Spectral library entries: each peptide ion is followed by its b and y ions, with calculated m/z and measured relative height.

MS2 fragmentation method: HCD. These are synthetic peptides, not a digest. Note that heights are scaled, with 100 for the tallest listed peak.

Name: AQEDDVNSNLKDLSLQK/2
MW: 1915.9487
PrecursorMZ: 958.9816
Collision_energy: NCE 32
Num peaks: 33
147.113 26 y1
200.103 100 b2
275.171 33 y2
329.146 23 b3
388.255 28 y3
444.173 12 b4
475.287 43 y4
559.199 30 b5
588.372 39 y5
658.268 15 b6
665.299 3 b12++
679.886 9 y12++
703.398 45 y6
737.399 11 y13++
772.311 2 b7
794.912 10 y14++
831.493 36 y7
859.434 20 y15++
923.463 7 y16++
944.578 17 y8
973.386 3 b9
1058.620 19 y9
1086.470 10 b10
1145.652 32 y10
1259.695 56 y11
1329.592 13 b12
1358.764 16 y12
1442.676 7 b13
1473.791 10 y13
1529.708 3 b14
1588.818 13 y14
1642.792 3 b15
1717.860 14 y15

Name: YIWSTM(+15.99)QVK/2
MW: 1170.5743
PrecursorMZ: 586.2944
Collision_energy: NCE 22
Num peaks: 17
147.113 6 y1
246.181 2 y2
277.155 67 b2
374.240 1 y3
448.221 64 y7++
463.234 9 b3
504.763 6 y8++
521.275 4 y4
550.266 3 b4
622.323 9 y5
651.314 1 b5
709.355 28 y6
798.349 1 b6
895.434 100 y7
926.408 1 b7
1008.518 2 y8
1025.476 2 b8

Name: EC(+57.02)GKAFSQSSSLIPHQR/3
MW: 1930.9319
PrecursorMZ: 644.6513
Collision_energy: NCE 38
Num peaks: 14
175.119 29 y1
220.622 6 y3++
269.148 12 y4++
290.081 5 b2
303.178 9 y2
440.236 13 y3
537.289 100 y4
546.234 2 b5
650.373 16 y5
763.457 7 y6
850.489 9 y7
879.417 6 b16++
937.521 7 y8
1024.553 7 y9

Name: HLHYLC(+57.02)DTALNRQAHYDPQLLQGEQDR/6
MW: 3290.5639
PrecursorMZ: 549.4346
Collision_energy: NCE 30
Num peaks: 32
175.119 29 y1
251.150 36 b2
276.140 6 b4++
290.146 8 y2
332.682 3 b5++
366.667 3 y6++
388.209 9 b3
412.697 3 b6++
418.204 31 y3
423.209 2 y7++
470.211 10 b7++
547.247 14 y4
551.273 13 b4
557.269 12 y14+++
565.279 4 b14+++
592.307 3 y10++
604.269 92 y5
610.965 10 b15+++
612.795 8 b10++
664.357 8 b5
665.320 6 b16+++
703.662 100 b17+++
732.327 59 y6
736.013 14 b18+++
778.699 50 b19+++
816.394 4 b20+++
845.411 4 y7
847.415 11 b14++
915.944 8 b15++
997.476 4 b16++
1054.990 13 b17++
1167.545 2 b19++

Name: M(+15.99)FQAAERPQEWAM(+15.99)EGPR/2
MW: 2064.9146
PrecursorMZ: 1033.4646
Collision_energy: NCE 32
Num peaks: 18
175.119 15 y1
272.172 6 y2
295.111 6 b2
329.193 100 y3
423.170 13 b3
458.236 16 y4
494.207 7 b4
676.308 5 y6
686.825 45 y11++
694.286 6 b6
822.383 6 y14++
850.388 15 b7
862.388 21 y7
959.947 15 y16++
1204.542 13 b10
1216.542 34 y10
1461.658 5 b12
1737.736 9 b14

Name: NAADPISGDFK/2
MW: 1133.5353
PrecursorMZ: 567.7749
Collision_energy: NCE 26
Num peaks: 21
147.113 1 y1
186.087 62 b2
257.124 22 b3
294.181 8 y2
372.151 24 b4
382.203 15 y7++
409.208 1 y3
439.716 4 y8++
466.230 5 y4
469.204 1 b5
510.753 2 y10++
553.262 13 y5
582.288 2 b6
666.346 4 y6
669.320 1 b7
763.398 100 y7
841.369 1 b9
878.425 57 y8
949.463 72 y9
988.437 1 b10
1020.500 3 y10

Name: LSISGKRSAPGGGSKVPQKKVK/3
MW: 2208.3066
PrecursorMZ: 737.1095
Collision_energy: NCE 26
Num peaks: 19
147.113 8 y1
201.123 5 b2
246.181 14 y2
374.276 8 y3
413.779 4 y7++
655.401 47 y13++
692.389 59 b15++
727.482 66 y6
741.923 100 b16++
812.486 6 y16++
826.551 20 y7
900.526 12 b9
905.044 6 y18++
918.526 21 b19++
948.560 33 y19++
982.574 23 b20++
1005.103 8 y20++
1032.108 17 b21++
1482.839 7 b16

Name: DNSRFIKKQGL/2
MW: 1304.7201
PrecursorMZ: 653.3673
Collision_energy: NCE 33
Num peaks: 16
132.102 10 y1
189.123 3 y2
230.077 5 b2
317.182 22 y3
445.277 31 y4
473.210 10 b4
495.280 27 b8++
538.832 5 y9++
559.309 100 b9++
573.372 15 y5
587.820 28 b10++
595.854 46 y10++
620.279 8 b5
733.363 27 b6
861.458 57 b7
989.553 54 b8

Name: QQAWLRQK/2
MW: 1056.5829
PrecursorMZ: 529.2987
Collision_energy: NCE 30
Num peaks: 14
147.113 32 y1
257.124 22 b2
275.171 5 y2
328.162 10 b3
365.722 14 y5++
401.240 18 y6++
431.272 30 y3
456.246 49 b7++
465.269 10 y7++
544.357 54 y4
730.436 47 y5
783.426 6 b6
801.473 100 y6
911.485 5 b7

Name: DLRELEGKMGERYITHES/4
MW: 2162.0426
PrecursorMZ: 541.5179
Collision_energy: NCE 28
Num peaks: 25
106.050 31 y1
229.118 13 b2
235.092 8 y2
372.151 6 y3
378.698 5 b6++
385.219 4 b3
450.887 4 y11+++
469.894 92 y12+++
471.256 5 b8++
472.242 8 b12+++
473.199 5 y4
514.262 28 b4
536.776 12 b9++
546.259 31 y9++
550.603 18 y14+++
597.973 22 b15+++
611.780 73 y10++
627.346 22 b5
643.660 100 b16+++
686.674 10 b17+++
704.338 27 y12++
756.389 54 b6
768.859 9 y13++
813.410 14 b7
896.457 16 b15++

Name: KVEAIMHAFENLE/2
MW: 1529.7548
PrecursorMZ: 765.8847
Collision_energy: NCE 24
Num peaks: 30
148.060 4 y1
228.171 4 b2
261.145 10 y2
357.213 4 b3
375.187 6 y3
405.221 1 b7++
428.250 3 b4
440.739 3 b8++
504.230 6 y4
514.273 3 b9++
541.334 12 b5
578.795 10 b10++
635.816 71 b11++
651.298 5 y5
652.303 1 y11++
672.375 8 b6
692.358 100 b12++
722.336 4 y6
809.434 10 b7
859.394 9 y7
880.471 8 b8
990.435 8 y8
1027.539 8 b9
1103.519 3 y9
1156.582 9 b10
1174.556 4 y10
1270.625 4 b11
1303.599 6 y11
1383.709 1 b12
1402.667 3 y12

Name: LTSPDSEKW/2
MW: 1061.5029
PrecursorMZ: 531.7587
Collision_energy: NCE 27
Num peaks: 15
205.097 15 y1
215.139 39 b2
302.171 2 b3
333.192 8 y2
381.177 33 y6++
424.693 48 y7++
462.235 1 y3
514.251 5 b5
549.267 9 y4
664.294 13 y5
730.325 1 b7
761.346 70 y6
848.378 100 y7
858.420 5 b8
949.426 29 y8